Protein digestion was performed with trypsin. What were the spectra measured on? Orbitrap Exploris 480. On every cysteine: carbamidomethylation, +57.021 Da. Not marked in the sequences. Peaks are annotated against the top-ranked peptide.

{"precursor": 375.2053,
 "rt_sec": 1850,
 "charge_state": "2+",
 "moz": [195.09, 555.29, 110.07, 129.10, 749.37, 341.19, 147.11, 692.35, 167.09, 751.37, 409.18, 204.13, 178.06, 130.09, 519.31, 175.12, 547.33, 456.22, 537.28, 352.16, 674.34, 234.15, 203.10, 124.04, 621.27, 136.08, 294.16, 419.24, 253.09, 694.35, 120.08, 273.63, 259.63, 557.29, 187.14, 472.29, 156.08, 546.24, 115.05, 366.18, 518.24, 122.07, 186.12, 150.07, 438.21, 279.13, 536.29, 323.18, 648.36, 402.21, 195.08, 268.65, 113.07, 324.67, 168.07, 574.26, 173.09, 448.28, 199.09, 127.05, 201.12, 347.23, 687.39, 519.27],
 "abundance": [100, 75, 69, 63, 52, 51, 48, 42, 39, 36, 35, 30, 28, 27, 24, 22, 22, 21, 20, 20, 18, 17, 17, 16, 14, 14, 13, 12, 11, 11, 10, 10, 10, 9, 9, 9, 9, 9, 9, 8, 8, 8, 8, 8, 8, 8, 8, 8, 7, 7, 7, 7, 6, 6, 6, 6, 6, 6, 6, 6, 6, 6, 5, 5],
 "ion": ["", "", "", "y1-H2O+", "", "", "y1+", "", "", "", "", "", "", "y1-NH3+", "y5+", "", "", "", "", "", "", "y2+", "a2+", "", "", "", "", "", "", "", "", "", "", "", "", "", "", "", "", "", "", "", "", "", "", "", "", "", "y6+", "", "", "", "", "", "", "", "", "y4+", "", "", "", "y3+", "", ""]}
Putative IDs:
#1 TEATLSK | strong
PTMs: none
Molecular formula: C31H56N8O13
Error: -0.8 ppm
Explained intensity: 18%
Backbone bonds with an ion: 6 of 6
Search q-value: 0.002
Measured neutral mass: 748.396 Da
Residues whose order the peaks leave open: none